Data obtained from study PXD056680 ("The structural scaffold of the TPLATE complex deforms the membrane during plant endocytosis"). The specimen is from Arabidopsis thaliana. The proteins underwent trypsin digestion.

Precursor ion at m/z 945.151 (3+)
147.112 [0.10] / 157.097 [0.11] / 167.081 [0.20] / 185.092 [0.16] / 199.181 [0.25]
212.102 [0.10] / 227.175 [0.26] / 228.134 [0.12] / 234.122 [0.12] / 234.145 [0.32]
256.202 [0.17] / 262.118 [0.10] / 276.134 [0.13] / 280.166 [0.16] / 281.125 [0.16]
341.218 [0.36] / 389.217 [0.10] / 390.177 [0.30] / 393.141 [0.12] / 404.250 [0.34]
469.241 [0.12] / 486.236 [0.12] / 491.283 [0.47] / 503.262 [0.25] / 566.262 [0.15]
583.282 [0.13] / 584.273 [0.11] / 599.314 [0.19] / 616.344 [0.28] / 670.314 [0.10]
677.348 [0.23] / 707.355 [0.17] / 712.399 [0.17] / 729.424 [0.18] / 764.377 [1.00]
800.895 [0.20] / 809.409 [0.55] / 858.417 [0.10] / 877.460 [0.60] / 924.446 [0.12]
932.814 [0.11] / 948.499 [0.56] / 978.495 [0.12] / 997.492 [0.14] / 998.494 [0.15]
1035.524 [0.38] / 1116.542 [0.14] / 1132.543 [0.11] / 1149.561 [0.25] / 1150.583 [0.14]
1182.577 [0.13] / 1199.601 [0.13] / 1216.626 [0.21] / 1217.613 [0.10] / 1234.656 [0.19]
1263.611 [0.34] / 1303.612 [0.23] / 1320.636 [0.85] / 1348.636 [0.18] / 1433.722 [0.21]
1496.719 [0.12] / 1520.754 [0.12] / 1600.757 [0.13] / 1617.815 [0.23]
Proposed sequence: LLNFQLSNTANPSLGNNSALSE(+57.02)SGLSK
Confidence in the match: 0.90
Alternatives: none found
Mods: carbamidomethylation on E22
Formula: C120H197N35O44
Bond coverage: 19 of 26
Observed mass: 2832.431 Da
Order not shown by the fragments: F4-Q5, S7-N11, G24-L25
Interpreted peaks:
| m/z | ion |
|---|---|
| 764.377 | y7 |
| 1320.636 | y13 |
| 877.460 | y8 |
| 948.499 | y9 |
| 809.409 | y16 2+ |
| 491.283 | y5 |
| 1035.524 | y10 |
| 341.218 | b3 |
| 1263.611 | y12 |
| 404.250 | y4 |
| 234.145 | y2 |
| 390.177 | internal NFQ |
| 616.344 | b5 |
| 227.175 | b2 |
| 199.181 | a2 |
| 1149.561 | y11 |
| 503.262 | internal LNFQ |
| 1617.815 | y16 |
| 677.348 | y6 |
| 1303.612 | y13-NH3 |
| 1433.722 | y14 |
| 1216.626 | b11 |
| 800.895 | y16-NH3 2+ |
| 167.081 | internal PS-H2O |
| 599.314 | b5-NH3 |
| 729.424 | b6 |
| 712.399 | b6-NH3 |
| 185.092 | internal PS |
| 1199.601 | b11-NH3 |
| 276.134 | internal FQ |
| 583.282 | internal PSLGNN |
| 1520.754 | y15 |
| 228.134 | internal LN |
| 234.122 | internal NF-CO |
| 469.241 | internal PSLGN |
| 1132.543 | y11-NH3 |
| 157.097 | internal PS-CO |
| 147.112 | y1 |
| 212.102 | internal NP |
| 262.118 | internal NF |
| 389.217 | internal FQL |